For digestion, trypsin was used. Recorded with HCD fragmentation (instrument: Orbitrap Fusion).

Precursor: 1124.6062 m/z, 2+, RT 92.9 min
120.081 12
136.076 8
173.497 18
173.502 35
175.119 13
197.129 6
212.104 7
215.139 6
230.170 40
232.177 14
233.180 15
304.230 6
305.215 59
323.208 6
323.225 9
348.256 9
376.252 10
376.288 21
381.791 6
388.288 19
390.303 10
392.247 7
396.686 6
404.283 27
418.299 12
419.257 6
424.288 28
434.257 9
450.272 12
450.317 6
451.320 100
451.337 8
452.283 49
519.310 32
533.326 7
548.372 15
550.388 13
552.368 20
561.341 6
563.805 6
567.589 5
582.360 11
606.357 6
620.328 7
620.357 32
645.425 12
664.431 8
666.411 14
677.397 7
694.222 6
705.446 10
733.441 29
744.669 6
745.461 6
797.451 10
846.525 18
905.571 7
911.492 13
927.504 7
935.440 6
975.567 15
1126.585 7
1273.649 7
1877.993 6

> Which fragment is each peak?
451.320 y1
305.215 tag ion
620.357 b3
519.310 b2
733.441 b4
404.283 b1
376.288 a1
552.368 y2
846.525 b5
975.567 b6
666.411 y3
911.492 y5
120.081 imm. F
797.451 y4
705.446 a4
1273.649 y8
1126.585 y7

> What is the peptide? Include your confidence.
[TMTpro]-VDTILEFSQNMNTK[TMTpro]
Match confidence: 99%

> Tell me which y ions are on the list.
y1, y2, y3, y4, y5, y7 and y8.